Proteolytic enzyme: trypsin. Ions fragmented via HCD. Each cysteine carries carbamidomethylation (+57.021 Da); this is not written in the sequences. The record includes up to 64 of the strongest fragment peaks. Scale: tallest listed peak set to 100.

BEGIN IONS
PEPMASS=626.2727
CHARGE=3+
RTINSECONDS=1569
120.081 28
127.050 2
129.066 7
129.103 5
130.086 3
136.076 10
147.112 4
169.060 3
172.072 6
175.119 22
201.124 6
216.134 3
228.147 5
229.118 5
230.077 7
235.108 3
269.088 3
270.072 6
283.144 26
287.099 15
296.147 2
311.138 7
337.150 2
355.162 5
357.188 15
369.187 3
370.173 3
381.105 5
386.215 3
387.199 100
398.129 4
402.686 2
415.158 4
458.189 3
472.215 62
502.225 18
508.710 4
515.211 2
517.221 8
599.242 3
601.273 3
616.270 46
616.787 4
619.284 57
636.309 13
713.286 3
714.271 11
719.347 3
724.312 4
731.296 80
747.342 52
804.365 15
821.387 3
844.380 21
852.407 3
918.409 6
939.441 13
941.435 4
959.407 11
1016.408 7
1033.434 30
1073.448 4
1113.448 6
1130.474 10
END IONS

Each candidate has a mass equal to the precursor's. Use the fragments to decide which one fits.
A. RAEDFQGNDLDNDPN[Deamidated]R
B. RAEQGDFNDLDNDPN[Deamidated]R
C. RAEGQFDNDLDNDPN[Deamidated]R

Option A.

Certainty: high, 99%
Annotated peaks: 120.081 [imm. F], 172.072 [int(GN)], 175.119 [y_1], 201.124 [int(DL-CO)], 228.147 [b_2], 229.118 [int(DL)], 230.077 [int(ND)], 287.099 [int(GND)], 357.188 [b_3], 369.187 [y_3-H2O], 370.173 [y_3-NH3], 387.199 [y_3], 402.686 [b_7²⁺], 415.158 [int(QGND)], 458.189 [int(NDLD)], 472.215 [b_4], 502.225 [y_4], 508.710 [b_9-NH3²⁺], 517.221 [b_9²⁺], 599.242 [y_5-NH3], 601.273 [b_5-H2O], 616.270 [y_5], 619.284 [b_5], 713.286 [y_6-H2O], 714.271 [y_6-NH3], 719.347 [a_6], 731.296 [y_6], 747.342 [b_6], 804.365 [b_7], 844.380 [y_7], 918.409 [b_8], 959.407 [y_8], 1016.408 [b_9-NH3], 1033.434 [b_9], 1073.448 [y_9], 1113.448 [y_10-NH3], 1130.474 [y_10]